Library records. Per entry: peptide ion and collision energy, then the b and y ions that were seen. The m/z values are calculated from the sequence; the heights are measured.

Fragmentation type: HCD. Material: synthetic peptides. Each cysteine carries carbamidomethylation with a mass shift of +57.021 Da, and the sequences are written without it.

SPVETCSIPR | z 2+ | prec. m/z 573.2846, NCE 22
175.12; 12 y1 | 185.09; 42 b2 | 272.17; 67 y2 | 284.16; 40 b3 | 367.19; 7 y6 2+ | 385.26; 8 y3 | 413.20; 36 b4 | 472.29; 10 y4 |
481.24; 34 y8 2+ | 514.25; 14 b5 | 529.77; 75 y9 2+ | 632.32; 36 y5 | 674.28; 6 b6 | 733.37; 81 y6 | 862.41; 100 y7 | 874.40; 17 b8 |
961.48; 50 y8 | 971.45; 5 b9

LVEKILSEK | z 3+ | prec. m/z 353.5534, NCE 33
147.11; 56 y1 | 213.16; 10 b2 | 276.16; 21 y2 | 359.23; 11 y6 2+ | 363.19; 100 y3 | 423.75; 4 y7 2+ | 470.30; 11 b4 | 473.28; 5 y8 2+ |
476.27; 79 y4 | 583.38; 5 b5 | 589.36; 67 y5 | 717.45; 35 y6 | 846.49; 21 y7

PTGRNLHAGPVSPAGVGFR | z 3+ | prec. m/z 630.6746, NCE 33
175.12; 9 y1 | 199.11; 3 b2 | 322.19; 1 y2 | 352.20; 13 y7 2+ | 379.21; 6 y3 | 388.71; 54 b7 2+ | 395.71; 5 y8 2+ | 412.23; 5 b4 |
424.23; 33 b8 2+ | 452.74; 63 b9 2+ | 478.28; 1 y4 | 493.77; 9 y10 2+ | 501.27; 15 b10 2+ | 526.27; 5 b5 | 535.30; 13 y5 | 550.80; 18 b11 2+ |
594.32; 15 b12 2+ | 606.34; 15 y6 | 626.33; 4 y13 2+ | 639.36; 18 b6 | 642.84; 1 b13 2+ | 703.39; 100 y7 | 706.87; 4 b15 2+ | 756.41; 5 b16 2+ |
776.42; 33 b7 | 784.92; 2 b17 2+ | 790.42; 93 y8 | 846.46; 8 y17 2+ | 847.45; 17 b8 | 889.49; 18 y9 | 896.98; 17 y18 2+ | 904.47; 28 b9 |
986.54; 33 y10 | 1043.56; 52 y11 | 1100.60; 2 b11 | 1114.60; 27 y12 | 1187.63; 1 b12

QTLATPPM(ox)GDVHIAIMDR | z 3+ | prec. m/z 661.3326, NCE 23
175.12; 2 y1 | 230.11; 10 b2 | 343.20; 4 b3 | 414.23; 4 b4 | 477.76; 5 y8 2+ | 515.28; 4 b5 | 605.31; 3 y5 | 685.83; 8 y12 2+ |
734.36; 100 y13 2+ | 784.88; 24 y14 2+ | 820.40; 10 y15 2+ | 855.45; 1 y7 | 876.94; 13 y16 2+ | 927.47; 2 y17 2+

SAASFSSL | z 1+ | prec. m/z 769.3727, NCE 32
132.10; 10 y1 | 159.08; 100 b2 | 219.13; 55 y2 | 230.11; 94 b3 | 306.17; 32 y3 | 317.15; 80 b4 | 453.23; 14 y4 | 464.21; 19 b5 |
540.27; 7 y5 | 551.25; 12 b6 | 611.30; 4 y6

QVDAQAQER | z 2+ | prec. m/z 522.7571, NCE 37
175.12; 42 y1 | 304.16; 23 y2 | 432.22; 17 y3 | 503.26; 59 y4 | 631.32; 33 y5 | 702.35; 38 y6 | 817.38; 100 y7 | 916.45; 15 y8

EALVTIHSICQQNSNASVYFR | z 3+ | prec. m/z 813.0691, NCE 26
175.12; 24 y1 | 201.09; 64 b2 | 314.17; 60 b3 | 322.19; 13 y2 | 413.24; 14 b4 | 485.25; 64 y3 | 514.29; 7 b5 | 584.32; 32 y4 |
671.35; 81 y5 | 690.85; 12 b12 2+ | 742.39; 60 y6 | 747.87; 13 b13 2+ | 791.39; 13 b14 2+ | 856.43; 67 y7 | 883.93; 25 b16 2+ | 905.92; 32 y15 2+ |
943.46; 86 y8 | 1012.98; 65 y17 2+ | 1057.51; 100 y9 | 1058.51; 20 b19 2+ | 1062.52; 61 y18 2+ | 1119.06; 37 y19 2+ | 1124.58; 33 b10 | 1185.56; 28 y10 |
1252.64; 13 b11 | 1313.62; 11 y11 | 1380.69; 11 b12

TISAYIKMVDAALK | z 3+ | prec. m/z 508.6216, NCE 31
147.11; 11 y1 | 215.14; 17 b2 | 260.20; 7 y2 | 302.17; 1 b3 | 331.23; 2 y3 | 402.27; 11 y4 | 438.25; 6 y8 2+ | 494.80; 5 y9 2+ |
517.30; 6 y5 | 576.33; 12 y10 2+ | 611.85; 7 y11 2+ | 649.36; 1 b6 | 655.36; 100 y12 2+ | 711.90; 6 y13 2+ | 747.41; 23 y7 | 875.50; 22 y8 |
988.59; 8 y9 | 1151.65; 2 y10